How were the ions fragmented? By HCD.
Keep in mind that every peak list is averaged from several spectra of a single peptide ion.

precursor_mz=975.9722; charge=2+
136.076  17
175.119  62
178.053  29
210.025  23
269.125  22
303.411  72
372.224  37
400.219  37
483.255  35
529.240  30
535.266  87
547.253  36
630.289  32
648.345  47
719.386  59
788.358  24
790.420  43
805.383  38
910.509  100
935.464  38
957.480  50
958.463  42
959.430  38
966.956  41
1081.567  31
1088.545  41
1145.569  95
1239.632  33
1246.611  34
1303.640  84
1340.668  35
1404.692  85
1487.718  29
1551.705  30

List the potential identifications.
GATGLM(+15.99)TGTGNPSAAINM(+15.99)VR (99%)

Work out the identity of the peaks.
| m/z | ion |
|---|---|
| 910.509 | y9-CH4SO |
| 1145.569 | y11 |
| 535.266 | y4 |
| 1404.692 | y14 |
| 175.119 | y1 |
| 719.386 | y6 |
| 957.480 | y9-NH3 |
| 648.345 | y5 |
| 790.420 | y7 |
| 1088.545 | y10 |
| 966.956 | p-H2O(2+) |
| 959.430 | b11-H2O |
| 372.224 | a5 |
| 400.219 | b5 |
| 547.253 | b6 |
| 483.255 | b6-CH4SO |
| 1246.611 | y12 |
| 1239.632 | y13-CH4SO |
| 630.289 | b7-H2O |
| 1081.567 | y11-CH4SO |
| 1551.705 | y15 |
| 529.240 | b6-H2O |
| 1487.718 | y15-CH4SO |
| 788.358 | b9-H2O |
| 269.125 | b4-H2O |

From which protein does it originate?
Hydroxamate siderophore receptor FhuE (fhuE, P16869), residues 163 to 182.

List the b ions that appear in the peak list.
b5 and b6.

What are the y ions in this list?
y1, y4, y5, y6, y7, y10, y11, y12, y14 and y15.